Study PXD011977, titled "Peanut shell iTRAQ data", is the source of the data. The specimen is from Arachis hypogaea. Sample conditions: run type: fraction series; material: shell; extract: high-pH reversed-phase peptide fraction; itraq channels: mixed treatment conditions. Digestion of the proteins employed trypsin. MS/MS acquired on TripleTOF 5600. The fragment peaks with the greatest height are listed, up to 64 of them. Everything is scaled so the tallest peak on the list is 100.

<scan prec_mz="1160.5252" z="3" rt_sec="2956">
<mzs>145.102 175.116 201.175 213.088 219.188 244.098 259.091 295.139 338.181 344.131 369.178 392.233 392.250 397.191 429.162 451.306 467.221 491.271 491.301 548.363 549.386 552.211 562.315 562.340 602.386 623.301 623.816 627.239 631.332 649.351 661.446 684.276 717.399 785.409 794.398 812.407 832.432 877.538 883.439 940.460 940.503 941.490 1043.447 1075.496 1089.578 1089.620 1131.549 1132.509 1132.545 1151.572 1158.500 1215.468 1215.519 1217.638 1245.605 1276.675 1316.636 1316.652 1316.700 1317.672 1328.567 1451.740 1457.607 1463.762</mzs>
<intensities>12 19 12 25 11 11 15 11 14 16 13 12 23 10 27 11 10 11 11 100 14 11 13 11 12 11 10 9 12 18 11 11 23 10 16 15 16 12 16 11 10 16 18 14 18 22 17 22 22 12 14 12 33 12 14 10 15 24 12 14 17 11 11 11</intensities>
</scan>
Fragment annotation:
175.116: y1
338.181: y2
467.221: y3
491.301: b1
562.340: b2
649.351: b3
794.398: b4-H2O
812.407: b4
883.439: b5
940.460: b6
1043.447: y9
1151.572: b9
1215.519: y11
1328.567: y12
1457.607: y13
Proposed peptide: [iTRAQ8plex]-WASYAGPGGWNDPDMLEIGN[Deamidated]GGMTTEEYR (probable, 85%)
Modifications: an iTRAQ 8-plex tag on the N-terminus and deamidation on N20 | Elemental formula: C145[13C]7H219N38[15N]O51S2 | Error: +4.3 ppm | Matched intensity: 23% | Bond coverage: 14 of 28 | Protein match: Alpha-galactosidase (Ahy_A05g023683, A0A445D468) | Location: 292-320 | Organism: Arachis hypogaea | Precursor neutral mass: 3478.554 Da